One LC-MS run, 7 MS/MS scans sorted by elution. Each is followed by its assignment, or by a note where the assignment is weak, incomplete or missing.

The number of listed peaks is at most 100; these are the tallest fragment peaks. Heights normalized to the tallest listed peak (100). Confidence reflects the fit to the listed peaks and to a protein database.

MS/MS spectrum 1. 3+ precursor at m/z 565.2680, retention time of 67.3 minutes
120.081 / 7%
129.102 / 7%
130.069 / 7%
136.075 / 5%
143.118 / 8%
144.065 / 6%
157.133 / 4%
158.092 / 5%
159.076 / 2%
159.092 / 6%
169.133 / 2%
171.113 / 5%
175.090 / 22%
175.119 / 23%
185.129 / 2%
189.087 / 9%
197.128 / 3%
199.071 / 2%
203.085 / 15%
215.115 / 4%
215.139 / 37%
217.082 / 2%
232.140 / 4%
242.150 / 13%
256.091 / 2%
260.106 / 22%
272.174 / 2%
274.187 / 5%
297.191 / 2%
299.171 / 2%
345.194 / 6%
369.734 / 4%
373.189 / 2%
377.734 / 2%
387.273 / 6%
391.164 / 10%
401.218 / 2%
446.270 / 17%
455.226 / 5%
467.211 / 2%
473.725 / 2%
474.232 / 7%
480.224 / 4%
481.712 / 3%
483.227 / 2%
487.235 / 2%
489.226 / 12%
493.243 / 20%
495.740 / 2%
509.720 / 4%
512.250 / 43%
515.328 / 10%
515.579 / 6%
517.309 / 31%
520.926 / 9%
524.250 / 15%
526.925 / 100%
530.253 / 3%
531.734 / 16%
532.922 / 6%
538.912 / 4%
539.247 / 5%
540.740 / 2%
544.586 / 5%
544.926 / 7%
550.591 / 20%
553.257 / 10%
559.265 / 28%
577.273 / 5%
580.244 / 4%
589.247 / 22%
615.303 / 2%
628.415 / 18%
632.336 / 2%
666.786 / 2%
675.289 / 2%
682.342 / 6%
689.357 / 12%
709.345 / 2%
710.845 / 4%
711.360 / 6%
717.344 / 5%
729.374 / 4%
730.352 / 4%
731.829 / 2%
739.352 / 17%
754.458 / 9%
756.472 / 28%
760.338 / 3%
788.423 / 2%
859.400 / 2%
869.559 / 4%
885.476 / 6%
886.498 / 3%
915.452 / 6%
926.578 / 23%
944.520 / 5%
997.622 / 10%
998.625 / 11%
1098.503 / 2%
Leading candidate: no peptide assigned

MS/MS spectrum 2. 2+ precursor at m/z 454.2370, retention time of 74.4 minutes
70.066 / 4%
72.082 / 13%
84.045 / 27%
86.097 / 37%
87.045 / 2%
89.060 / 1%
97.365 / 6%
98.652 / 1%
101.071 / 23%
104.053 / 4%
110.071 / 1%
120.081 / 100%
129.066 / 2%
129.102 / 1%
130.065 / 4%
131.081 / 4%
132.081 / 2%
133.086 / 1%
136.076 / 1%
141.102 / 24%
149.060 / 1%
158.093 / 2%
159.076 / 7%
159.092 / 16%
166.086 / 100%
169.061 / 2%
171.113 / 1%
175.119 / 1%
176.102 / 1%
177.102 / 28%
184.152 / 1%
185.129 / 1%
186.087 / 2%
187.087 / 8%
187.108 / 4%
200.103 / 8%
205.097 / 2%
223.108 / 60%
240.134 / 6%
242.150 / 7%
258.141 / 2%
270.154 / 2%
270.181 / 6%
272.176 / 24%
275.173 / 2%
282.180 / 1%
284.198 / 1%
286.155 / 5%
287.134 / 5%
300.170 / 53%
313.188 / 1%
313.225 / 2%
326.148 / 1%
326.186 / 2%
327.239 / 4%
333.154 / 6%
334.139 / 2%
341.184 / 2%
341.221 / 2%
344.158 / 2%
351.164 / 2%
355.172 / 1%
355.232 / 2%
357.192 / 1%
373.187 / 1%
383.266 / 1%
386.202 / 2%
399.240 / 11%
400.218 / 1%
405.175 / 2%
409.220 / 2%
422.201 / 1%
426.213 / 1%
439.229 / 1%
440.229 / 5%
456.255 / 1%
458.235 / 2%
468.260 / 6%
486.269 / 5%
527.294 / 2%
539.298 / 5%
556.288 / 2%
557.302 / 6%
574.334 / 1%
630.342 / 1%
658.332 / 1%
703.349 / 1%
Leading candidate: LWVSAQGF
P(correct): 99%
Other candidates: none
Share of listed intensity explained: 76%
Order not fixed by the main ion series: L1-W2
Marked peaks: 72.082 immonium V, 84.045 immonium Q-17, 86.097 immonium L/I, 101.071 immonium Q, 120.081 immonium F, 131.081 int SA-28, 158.093 int QG-28, 159.076 int SA, 159.092 immonium W, 166.086 y1, 186.087 int QG, 187.108 int VS, 200.103 int AQ, 205.097 y2-18, 223.108 y2, 272.176 a2, 286.155 int WV, 287.134 int SAQ, 300.170 b2, 333.154 y3-18, 334.139 y3-17, 344.158 int SAQG, 351.164 y3, 373.187 int WVS, 386.202 int VSAQ, 399.240 b3, 405.175 y4-17, 422.201 y4, 468.260 b4-18, 486.269 b4, 539.298 b5-18, 557.302 b5

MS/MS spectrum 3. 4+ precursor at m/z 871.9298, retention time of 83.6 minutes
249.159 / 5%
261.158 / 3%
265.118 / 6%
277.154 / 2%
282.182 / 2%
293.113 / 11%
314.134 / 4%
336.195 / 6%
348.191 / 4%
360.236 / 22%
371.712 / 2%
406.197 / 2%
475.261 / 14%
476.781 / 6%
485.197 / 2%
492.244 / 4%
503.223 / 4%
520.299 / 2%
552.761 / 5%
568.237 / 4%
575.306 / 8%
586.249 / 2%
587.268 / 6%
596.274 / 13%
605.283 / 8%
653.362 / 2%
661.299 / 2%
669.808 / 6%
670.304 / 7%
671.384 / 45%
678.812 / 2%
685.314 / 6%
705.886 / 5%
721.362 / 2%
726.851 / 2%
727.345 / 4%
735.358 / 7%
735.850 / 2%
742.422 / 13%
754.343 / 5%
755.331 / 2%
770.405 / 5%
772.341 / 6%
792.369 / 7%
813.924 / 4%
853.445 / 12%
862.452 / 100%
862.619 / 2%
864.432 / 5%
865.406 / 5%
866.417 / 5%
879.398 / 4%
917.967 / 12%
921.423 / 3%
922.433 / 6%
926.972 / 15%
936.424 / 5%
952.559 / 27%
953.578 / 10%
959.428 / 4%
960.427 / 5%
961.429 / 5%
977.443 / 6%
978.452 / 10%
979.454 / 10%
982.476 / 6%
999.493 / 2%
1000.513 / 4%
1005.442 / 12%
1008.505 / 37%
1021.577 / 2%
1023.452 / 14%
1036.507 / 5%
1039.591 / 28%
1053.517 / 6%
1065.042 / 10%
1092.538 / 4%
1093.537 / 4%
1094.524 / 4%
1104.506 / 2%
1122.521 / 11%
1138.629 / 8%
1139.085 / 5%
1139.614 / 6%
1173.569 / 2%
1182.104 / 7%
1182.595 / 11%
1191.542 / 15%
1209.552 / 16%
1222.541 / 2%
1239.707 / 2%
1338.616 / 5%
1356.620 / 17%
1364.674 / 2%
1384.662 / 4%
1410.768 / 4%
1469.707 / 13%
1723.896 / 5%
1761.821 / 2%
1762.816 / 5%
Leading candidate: KFTDNWSGSVSFLYEPSEGNTVSPLAPVN[+0.9840]GRK
P(correct): 99%
Other candidates: none
Share of listed intensity explained: 77%
Order not fixed by the main ion series: K1-D4, N5-W6, G19-N20, T21-V22, P24-L25, P27-V28, G30-K32
Marked peaks: 249.159 int LY-28, 261.158 int FL, 265.118 int YE-28, 277.154 int LY, 282.182 int PLA, 293.113 int YE, 314.134 int EPS, 336.195 y6^2, 348.191 int SFL, 360.236 y3, 371.712 y7^2, 406.197 int LYE, 475.261 y4, 476.781 y9^2, 485.197 int PSEGN, 492.244 b4, 503.223 b9-18^2, 520.299 y10^2, 552.761 b10-18^2, 575.306 y17^3, 586.249 int PSEGNT, 596.274 b11-18^2, 605.283 b11^2, 669.808 b12-18^2, 670.304 b12-17^2, 671.384 y6, 678.812 b12^2, 705.886 y14^2, 726.851 b13-17^2, 735.358 b13^2, 742.422 y7, 770.405 y15^2, 792.369 b6, 813.924 y16^2, 853.445 y17-18^2, 862.452 y17^2, 879.398 b7, 917.967 y18-18^2, 921.423 b16-17^2, 926.972 y18^2, 936.424 b8, 952.559 y9, 999.493 y19-18^2, 1005.442 b9-18, 1008.505 y19^2, 1021.577 y10-18, 1023.452 b9, 1039.591 y10, 1065.042 y20^2, 1094.524 a10, 1104.506 b10-18, 1122.521 b10, 1182.104 y22^2, 1191.542 b11-18, 1209.552 b11, 1239.707 y12, 1338.616 b12-18, 1356.620 b12, 1410.768 y14, 1469.707 b13, 1723.896 y17, 1761.821 b15

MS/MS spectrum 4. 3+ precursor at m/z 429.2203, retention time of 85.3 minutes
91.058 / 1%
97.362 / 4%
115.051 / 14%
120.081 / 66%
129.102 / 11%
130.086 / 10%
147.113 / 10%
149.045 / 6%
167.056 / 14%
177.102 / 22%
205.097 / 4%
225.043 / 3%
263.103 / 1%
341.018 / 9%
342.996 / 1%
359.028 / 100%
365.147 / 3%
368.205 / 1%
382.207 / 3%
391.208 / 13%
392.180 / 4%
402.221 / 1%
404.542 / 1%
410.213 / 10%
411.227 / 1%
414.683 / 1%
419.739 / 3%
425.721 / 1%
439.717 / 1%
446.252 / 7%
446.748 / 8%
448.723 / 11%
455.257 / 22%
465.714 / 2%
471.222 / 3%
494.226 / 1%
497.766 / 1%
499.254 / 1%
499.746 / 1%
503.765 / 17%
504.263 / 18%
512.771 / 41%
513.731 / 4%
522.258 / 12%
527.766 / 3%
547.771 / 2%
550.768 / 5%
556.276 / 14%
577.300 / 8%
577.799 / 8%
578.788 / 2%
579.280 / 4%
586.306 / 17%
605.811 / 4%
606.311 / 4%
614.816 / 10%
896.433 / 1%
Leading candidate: not identified

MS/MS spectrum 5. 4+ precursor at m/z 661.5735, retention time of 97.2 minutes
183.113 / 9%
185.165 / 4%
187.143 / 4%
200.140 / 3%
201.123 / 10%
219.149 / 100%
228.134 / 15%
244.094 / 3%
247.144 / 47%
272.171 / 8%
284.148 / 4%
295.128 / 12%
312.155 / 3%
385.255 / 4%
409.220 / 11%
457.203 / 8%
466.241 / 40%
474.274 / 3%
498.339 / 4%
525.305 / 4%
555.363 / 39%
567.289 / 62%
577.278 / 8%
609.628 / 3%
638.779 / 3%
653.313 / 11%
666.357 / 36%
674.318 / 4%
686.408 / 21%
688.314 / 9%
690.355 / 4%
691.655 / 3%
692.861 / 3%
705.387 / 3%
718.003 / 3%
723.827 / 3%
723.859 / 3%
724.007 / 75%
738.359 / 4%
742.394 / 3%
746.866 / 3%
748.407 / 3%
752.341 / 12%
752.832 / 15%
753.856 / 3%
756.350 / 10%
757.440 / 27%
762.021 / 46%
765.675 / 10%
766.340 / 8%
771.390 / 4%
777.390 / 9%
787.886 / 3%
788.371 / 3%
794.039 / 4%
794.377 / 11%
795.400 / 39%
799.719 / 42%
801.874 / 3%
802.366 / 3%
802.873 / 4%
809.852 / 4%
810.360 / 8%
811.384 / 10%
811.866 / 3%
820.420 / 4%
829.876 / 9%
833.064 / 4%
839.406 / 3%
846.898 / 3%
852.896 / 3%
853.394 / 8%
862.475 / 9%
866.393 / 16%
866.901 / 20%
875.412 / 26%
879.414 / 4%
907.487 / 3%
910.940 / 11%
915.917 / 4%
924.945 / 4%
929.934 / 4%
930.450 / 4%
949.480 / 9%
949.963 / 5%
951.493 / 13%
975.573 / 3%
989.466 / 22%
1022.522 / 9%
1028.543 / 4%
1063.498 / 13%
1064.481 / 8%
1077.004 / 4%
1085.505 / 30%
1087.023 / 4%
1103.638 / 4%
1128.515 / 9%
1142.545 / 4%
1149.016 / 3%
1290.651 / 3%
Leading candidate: FVINPDVTVAQAAQEAGVEVTGYAR + a calcium ion in place of two protons (+37.947 Da) (site open)
P(correct): 90%
Other candidates: none
Marked peaks: 219.149 a2, 228.134 int AGV, 247.144 b2, 284.148 y5^2, 312.155 int PDV, 409.220 y3, 466.241 y4, 474.274 b4, 567.289 y5, 666.357 y6, 777.390 y7-18, 795.400 y7, 829.876 y16^2, 879.414 y17^2, 929.934 y18^2, 951.493 y9, 1022.522 y10, 1077.004 y21-17^2, 1085.505 y21^2

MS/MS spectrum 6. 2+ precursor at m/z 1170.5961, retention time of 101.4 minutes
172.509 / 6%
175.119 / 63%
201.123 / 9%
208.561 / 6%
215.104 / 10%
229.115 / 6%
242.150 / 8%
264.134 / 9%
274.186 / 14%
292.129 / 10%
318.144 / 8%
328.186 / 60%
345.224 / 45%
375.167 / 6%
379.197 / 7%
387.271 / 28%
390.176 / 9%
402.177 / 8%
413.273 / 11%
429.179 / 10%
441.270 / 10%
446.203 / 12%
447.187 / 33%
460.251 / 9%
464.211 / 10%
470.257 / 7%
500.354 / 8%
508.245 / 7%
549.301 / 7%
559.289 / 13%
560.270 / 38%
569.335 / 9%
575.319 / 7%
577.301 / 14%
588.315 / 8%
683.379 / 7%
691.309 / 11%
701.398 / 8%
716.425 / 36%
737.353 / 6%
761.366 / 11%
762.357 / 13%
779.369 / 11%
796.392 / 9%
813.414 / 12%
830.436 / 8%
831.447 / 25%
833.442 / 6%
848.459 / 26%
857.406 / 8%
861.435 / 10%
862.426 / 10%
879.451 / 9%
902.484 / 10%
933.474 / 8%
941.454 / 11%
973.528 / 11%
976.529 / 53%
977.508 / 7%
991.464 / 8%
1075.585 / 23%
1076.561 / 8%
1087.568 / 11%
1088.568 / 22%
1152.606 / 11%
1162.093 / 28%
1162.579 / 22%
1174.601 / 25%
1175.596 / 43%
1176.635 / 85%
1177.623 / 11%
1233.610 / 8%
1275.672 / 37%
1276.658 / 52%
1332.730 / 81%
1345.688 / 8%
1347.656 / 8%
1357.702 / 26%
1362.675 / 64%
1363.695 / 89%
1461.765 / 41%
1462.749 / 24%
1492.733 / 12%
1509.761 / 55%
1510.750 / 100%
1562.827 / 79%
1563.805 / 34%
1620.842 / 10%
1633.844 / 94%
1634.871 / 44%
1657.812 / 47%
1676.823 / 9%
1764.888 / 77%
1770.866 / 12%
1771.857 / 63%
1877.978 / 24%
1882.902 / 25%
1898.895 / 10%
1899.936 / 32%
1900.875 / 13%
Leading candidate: VDLIQNFFSTSNAADSEIIVR at M+1
P(correct): 99%
Other candidates: none
Share of listed intensity explained: 31%
Order not fixed by the main ion series: V1-D2, S16-E17
Marked peaks: 175.119 y1, 215.104 b2, 274.186 y2, 328.186 b3, 387.271 y3, 390.176 int QNF, 413.273 a4, 441.270 b4, 470.257 int DLIQ, 500.354 y4, 569.335 b5, 683.379 b6, 716.425 y6, 813.414 b7-17, 830.436 b7, 831.447 y7, 902.484 y8, 941.454 y17-17^2, 973.528 y9, 977.508 b8, 1087.568 y10, 1088.568 y10+i, 1174.601 y11, 1175.596 y11+i, 1275.672 y12, 1362.675 y13, 1492.733 y14-17, 1509.761 y14, 1770.866 y16, 1771.857 y16+i, 1898.895 y17

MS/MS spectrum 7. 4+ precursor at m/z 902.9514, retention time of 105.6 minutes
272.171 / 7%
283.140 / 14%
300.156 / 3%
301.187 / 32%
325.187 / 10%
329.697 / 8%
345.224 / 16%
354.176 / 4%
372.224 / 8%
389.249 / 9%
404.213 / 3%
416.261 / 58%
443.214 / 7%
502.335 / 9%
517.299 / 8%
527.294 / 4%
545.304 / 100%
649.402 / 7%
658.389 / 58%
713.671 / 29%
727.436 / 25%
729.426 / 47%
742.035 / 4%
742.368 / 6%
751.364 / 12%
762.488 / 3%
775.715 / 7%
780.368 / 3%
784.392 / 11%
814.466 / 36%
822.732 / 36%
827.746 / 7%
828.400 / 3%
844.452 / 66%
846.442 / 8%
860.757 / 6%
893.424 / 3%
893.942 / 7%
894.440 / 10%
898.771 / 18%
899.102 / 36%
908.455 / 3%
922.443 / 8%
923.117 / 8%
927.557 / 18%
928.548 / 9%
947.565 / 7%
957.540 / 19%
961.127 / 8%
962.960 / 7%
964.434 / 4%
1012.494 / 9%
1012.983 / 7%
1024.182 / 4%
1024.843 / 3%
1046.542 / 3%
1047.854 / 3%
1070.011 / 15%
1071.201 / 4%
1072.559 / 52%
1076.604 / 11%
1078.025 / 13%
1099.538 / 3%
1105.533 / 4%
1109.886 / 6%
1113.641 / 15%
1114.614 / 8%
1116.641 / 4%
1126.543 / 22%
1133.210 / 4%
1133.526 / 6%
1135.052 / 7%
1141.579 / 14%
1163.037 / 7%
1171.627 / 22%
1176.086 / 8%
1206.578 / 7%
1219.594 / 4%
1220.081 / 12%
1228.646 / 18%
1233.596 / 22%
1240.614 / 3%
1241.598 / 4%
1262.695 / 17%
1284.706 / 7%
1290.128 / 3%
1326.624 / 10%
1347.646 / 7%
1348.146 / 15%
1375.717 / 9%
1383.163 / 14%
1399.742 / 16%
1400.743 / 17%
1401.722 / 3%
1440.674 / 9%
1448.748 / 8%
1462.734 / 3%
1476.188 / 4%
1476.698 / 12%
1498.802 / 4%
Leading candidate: VIGCAPGKGEP[+15.9949]GQAFCDVVEHVDIVDLDALEAVAR
P(correct): 25%
Other candidates: VIGCAP[+15.9949]GKGEPGQAFCDVVEHVDIVDLDALEAVAR - 5%
Marked peaks for the first candidate: 300.156 int LDA, 329.697 y6^2, 345.224 y3, 416.261 y4, 443.214 int DVVE, 527.294 y5-18, 545.304 y5, 658.389 y6, 729.426 y7, 844.452 y8, 894.440 b10-18, 922.443 b27^3, 957.540 y9, 1072.559 y10, 1105.533 b22^2, 1163.037 b23^2, 1171.627 y11, 1284.706 y12, 1326.624 b26^2, 1383.163 b27^2, 1399.742 y13, 1400.743 y13+i, 1440.674 b28^2, 1476.188 b29^2, 1476.698 b29^2+i, 1498.802 y14

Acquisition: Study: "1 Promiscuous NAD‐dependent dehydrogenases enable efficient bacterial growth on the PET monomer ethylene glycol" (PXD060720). Sample species: Paracoccus denitrificans SD1. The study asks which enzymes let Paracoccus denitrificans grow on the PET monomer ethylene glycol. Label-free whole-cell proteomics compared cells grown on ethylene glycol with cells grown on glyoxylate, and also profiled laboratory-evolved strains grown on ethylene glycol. The sample: material: cells. For digestion, trypsin was used. Setup: Orbitrap Exploris 480, HCD.